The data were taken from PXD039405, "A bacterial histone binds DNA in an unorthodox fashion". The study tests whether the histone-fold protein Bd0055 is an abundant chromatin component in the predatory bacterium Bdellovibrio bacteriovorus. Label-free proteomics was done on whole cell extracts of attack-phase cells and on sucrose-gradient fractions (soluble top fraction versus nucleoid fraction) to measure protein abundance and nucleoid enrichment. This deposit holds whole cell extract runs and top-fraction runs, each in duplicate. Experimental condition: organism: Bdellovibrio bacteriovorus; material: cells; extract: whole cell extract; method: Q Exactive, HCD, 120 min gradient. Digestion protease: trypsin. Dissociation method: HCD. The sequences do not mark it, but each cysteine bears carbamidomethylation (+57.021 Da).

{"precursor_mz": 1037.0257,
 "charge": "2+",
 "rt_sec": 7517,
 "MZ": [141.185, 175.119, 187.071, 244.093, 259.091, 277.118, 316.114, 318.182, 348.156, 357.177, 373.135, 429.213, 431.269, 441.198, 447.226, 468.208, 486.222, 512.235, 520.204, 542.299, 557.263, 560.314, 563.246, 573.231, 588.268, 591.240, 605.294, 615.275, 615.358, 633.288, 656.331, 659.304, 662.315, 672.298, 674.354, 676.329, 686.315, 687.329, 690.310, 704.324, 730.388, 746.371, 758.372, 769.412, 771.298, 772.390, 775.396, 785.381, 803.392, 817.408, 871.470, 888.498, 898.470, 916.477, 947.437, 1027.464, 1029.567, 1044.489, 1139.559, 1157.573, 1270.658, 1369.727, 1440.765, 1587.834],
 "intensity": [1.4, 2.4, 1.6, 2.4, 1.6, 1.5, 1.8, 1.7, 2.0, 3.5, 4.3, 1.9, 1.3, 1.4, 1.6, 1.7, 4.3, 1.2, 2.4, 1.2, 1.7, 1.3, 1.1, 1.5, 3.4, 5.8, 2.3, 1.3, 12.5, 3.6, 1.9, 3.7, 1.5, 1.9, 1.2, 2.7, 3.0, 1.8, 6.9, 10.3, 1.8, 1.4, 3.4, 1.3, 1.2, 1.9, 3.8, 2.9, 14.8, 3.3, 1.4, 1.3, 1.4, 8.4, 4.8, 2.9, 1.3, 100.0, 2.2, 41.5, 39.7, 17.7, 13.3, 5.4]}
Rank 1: LGGEEFAVILPGCDAQAAVR
Reliability: 99%
Bonds covered: 11 of 19
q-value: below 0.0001
Protein: diguanylate cyclase (B9G79_11600, A0A1Z3N9L6)
Species: Bdellovibrio bacteriovorus
Measured neutral mass: 2072.037 Da
Interpreted peaks: y1 = 175.119; y6 = 615.358; y7 = 730.388; y9 = 947.437; y10 = 1044.489; y11 = 1157.573; y12 = 1270.658; y13 = 1369.727; y14 = 1440.765; y15 = 1587.834; b4 = 357.177; b5 = 486.222; b6 = 633.288; b7 = 704.324; b8 = 803.392; b9 = 916.477; b10 = 1029.567; y10-17 = 1027.464; y11-18 = 1139.559; b5-18 = 468.208; b6-18 = 615.275; b7-18 = 686.315; b8-18 = 785.381; b9-18 = 898.470; a6 = 605.294; a7 = 676.329; a8 = 775.396; int. GE = 187.071; int. GGE = 244.093; int. EE = 259.091; int. EF = 277.118; int. GEE = 316.114; int. FAV = 318.182; int. EFA = 348.156; int. GGEE = 373.135; int. FAVI = 431.269; int. EFAV = 447.226